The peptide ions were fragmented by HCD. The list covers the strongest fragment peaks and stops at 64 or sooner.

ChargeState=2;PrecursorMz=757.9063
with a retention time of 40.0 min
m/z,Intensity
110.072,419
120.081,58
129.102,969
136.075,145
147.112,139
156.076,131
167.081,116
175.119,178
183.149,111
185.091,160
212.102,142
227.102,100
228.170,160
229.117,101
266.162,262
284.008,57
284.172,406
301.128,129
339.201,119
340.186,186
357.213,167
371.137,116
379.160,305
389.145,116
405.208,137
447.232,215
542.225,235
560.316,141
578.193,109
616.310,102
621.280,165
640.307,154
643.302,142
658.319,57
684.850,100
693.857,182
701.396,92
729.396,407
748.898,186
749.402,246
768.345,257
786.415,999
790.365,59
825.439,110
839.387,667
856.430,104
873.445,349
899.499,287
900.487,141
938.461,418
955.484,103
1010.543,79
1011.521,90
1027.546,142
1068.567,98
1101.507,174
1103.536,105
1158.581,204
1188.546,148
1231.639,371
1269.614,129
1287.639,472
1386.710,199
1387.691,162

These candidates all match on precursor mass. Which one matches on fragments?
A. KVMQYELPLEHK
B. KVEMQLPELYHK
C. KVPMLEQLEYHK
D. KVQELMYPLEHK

KVEMQLPELYHK, listed as B.

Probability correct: 0.99
Annotated peaks: 110.072 immonium H; 129.102 y(1)-H2O+; 136.075 immonium Y; 147.112 y(1)+; 227.102 int PE; 228.170 b(2)+; 229.117 int VE; 266.162 y(2)-H2O+; 284.172 y(2)+; 301.128 int YH; 339.201 b(3)-H2O+; 340.186 b(3)-NH3+; 357.213 b(3)+; 371.137 int EMQ-H2O; 389.145 int EMQ; 405.208 b(7)-NH3++; 447.232 y(3)+; 560.316 y(4)+; 616.310 b(5)+; 640.307 int PELYH; 684.850 b(11)++; 693.857 y(11)++; 701.396 a(6)+; 729.396 b(6)+; 748.898 p-H2O++; 749.402 p-NH3++; 786.415 y(6)+; 899.499 y(7)+; 938.461 b(8)-NH3+; 955.484 b(8)+; 1010.543 y(8)-NH3+; 1027.546 y(8)+; 1068.567 b(9)+; 1158.581 y(9)+; 1231.639 b(10)+; 1269.614 y(10)-H2O+; 1287.639 y(10)+; 1386.710 y(11)+